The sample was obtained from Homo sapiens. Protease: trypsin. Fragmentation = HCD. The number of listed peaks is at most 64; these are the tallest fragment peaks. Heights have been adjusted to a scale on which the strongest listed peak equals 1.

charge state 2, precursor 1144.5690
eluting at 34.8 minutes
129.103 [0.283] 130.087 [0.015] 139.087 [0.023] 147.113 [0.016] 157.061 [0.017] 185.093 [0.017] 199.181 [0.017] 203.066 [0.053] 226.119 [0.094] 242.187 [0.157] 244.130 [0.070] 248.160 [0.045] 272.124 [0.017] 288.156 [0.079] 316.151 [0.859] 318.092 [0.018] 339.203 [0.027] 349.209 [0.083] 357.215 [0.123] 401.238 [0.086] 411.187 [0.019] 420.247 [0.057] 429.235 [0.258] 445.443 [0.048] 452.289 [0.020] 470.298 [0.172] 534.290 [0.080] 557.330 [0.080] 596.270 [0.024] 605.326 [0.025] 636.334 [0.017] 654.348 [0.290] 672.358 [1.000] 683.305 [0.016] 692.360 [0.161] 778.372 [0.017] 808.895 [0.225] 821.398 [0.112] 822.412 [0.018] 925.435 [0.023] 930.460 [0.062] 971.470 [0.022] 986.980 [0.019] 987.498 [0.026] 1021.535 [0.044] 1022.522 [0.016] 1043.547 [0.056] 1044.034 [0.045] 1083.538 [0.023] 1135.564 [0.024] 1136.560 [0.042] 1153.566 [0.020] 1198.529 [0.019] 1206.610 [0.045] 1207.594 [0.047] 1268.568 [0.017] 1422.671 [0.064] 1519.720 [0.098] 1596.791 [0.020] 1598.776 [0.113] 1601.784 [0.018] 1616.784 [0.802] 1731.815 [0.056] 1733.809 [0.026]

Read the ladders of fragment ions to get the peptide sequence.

The neutral mass calculated from the precursor m/z 1144.5690 and charge 2+ is 2287.123 Da.

y series read C-terminus first; origin at water plus a proton (19.018):
y1 147.113: +128.095 = K
y2 248.160: +101.047 = T
y3 349.209: +101.049 = T
y4 420.247: +71.038 = A
y5 534.290: +114.043 = N
y6 605.326: +71.036 = A
y7 692.360: +87.034 = S
y8 821.398: +129.038 = possibly E
y? 1135.564: +314.166 = a gap consistent with K + W
y? 1206.610: +71.046 = A
y? 1422.671: +216.061 = a gap consistent with D + T, or E + S
y? 1519.720: +97.049 = P
y? 1616.784: +97.064 = P
y? 1731.815: +115.031 = D
MH+ exceeds the last y ion by 556.32, corresponding to a gap (residues unknown)

b series | from N-terminus | start H+ (1.007):
b2 203.066: +202.059 = a gap consistent with A + M, or D + S
b3 316.151: +113.085 = L/I
b4 429.235: +113.084 = L/I
b5 557.330: +128.095 = K
b6 672.358: +115.028 = D
b? 1153.566: +481.208 = a gap (residues unknown)

Result: <gap 202.059>LLKDPP<gap 216.061>A<gap 314.166><gap 129.038>SANATTK, incomplete where a mass is shown. Leu and Ile weigh the same, so both are written L.

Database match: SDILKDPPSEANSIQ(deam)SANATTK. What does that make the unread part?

202.059 Da is SD, whose residues add up to 202.059.
216.061 Da is SE, whose residues add up to 216.075.
314.166 Da is NSI, whose residues add up to 314.159.
129.038 Da is Q(deam), whose residues add up to 129.043.
Calculated mass 2287.118 Da; observed 2287.123 Da.

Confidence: very strong
Annotation: 129.103 is y1-H2O, 130.087 is y1-NH3, 147.113 is y1, 185.093 is PS internal, 203.066 is b2, 242.187 is LK internal, 244.130 is KD internal, 248.160 is y2, 288.156 is a3, 316.151 is b3, 349.209 is y3, 357.215 is LKD internal, 401.238 is a4, 411.187 is PPSE internal, 420.247 is y4, 429.235 is b4, 470.298 is DILK internal, 534.290 is y5, 557.330 is b5, 596.270 is PPSEAN internal, 605.326 is y6, 654.348 is b6-H2O, 672.358 is b6, 692.360 is y7, 808.895 is y16^2, 821.398 is y8, 930.460 is y18^2, 1043.547 is y20^2, 1135.564 is y11, 1136.560 is b11-NH3, 1153.566 is b11, 1206.610 is y12, 1422.671 is y14, 1519.720 is y15, 1596.791 is b15, 1598.776 is y16-H2O, 1616.784 is y16, 1731.815 is y17